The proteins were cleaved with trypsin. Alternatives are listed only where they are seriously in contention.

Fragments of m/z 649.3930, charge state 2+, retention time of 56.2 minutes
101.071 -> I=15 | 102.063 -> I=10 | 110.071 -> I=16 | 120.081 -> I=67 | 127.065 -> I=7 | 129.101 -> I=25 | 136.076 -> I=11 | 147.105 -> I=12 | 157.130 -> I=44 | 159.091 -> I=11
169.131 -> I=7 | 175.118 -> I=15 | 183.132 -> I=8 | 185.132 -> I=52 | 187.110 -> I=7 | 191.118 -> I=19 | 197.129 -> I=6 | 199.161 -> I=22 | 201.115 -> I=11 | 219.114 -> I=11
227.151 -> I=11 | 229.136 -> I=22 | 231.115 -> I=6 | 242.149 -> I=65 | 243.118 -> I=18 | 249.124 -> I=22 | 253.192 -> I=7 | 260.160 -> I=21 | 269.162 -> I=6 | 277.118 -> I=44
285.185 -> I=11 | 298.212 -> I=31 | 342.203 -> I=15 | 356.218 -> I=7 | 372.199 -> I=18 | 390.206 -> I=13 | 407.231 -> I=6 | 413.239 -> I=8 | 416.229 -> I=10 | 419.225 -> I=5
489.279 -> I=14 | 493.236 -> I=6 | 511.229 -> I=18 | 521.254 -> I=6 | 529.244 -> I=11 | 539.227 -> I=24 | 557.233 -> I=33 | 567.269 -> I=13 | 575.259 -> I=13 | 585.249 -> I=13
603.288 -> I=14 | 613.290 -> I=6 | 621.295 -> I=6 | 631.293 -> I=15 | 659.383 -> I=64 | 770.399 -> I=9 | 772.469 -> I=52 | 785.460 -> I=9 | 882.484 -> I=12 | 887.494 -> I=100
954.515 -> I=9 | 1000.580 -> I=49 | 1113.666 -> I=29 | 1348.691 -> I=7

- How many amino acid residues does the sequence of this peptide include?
  Residue count: 12.

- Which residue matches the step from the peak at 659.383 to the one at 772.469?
  The difference is 113.086, which corresponds to leucine or isoleucine (L/I), residue mass 113.084.

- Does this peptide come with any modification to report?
  The answer is no.

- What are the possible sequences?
  AILIDLGISQVR
Estimated probability: 99%

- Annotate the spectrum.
  887.49	y8
659.38	y6
772.47	y7
1000.58	y9
298.21	b3
1113.67	y10
342.20	internal-LID
101.07	imm. Q
175.12	y1
489.28	y4

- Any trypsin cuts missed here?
  Count: 0.